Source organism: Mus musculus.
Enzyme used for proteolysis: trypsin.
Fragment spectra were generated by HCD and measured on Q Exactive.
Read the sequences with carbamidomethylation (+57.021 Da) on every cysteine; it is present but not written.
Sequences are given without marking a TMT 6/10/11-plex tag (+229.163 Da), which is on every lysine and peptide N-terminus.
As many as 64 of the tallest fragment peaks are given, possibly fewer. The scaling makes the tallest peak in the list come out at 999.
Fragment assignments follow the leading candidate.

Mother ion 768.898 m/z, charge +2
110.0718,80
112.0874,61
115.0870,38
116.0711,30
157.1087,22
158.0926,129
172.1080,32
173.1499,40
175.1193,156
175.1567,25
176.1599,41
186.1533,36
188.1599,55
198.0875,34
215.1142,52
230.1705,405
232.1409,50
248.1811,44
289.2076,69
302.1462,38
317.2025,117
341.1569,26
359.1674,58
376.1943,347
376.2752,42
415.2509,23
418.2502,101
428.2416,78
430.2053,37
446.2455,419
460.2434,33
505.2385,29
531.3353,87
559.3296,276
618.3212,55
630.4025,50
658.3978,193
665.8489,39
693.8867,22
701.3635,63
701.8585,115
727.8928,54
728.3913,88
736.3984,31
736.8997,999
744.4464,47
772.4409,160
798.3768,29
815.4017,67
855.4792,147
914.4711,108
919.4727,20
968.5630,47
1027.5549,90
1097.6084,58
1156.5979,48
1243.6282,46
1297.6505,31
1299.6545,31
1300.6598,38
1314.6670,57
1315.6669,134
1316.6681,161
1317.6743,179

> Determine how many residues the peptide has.
Peptide length = 12 residues.

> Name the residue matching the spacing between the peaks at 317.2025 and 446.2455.
Gap: 129.0430 | Match: glutamate (E) | Residue mass: 129.0426

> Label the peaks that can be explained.
175.12 y1
232.14 y2
376.19 y4
505.24 y5
618.32 y6
317.20 b1
446.25 b2
559.33 b3
658.40 b4
772.44 b5
919.47 b6
157.11 y1-H2O
158.09 y1-NH3
215.11 y2-NH3
302.15 y3-NH3
359.17 y4-NH3
701.36 y7-CH4SO
815.40 y8-CH4SO
914.47 y9-CH4SO
1027.55 y10-CH4SO
1156.60 y11-CH4SO
855.48 b6-CH4SO
968.56 b7-CH4SO
1097.61 b8-CH4SO
289.21 a1
418.25 a2
531.34 a3
630.40 a4
744.45 a5
736.90 precursor-CH4SO++
112.09 immonium R-NH3
230.17 tag ion

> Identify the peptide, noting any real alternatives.
SEIVNM[Oxidation]LEGSGR, probability 0.99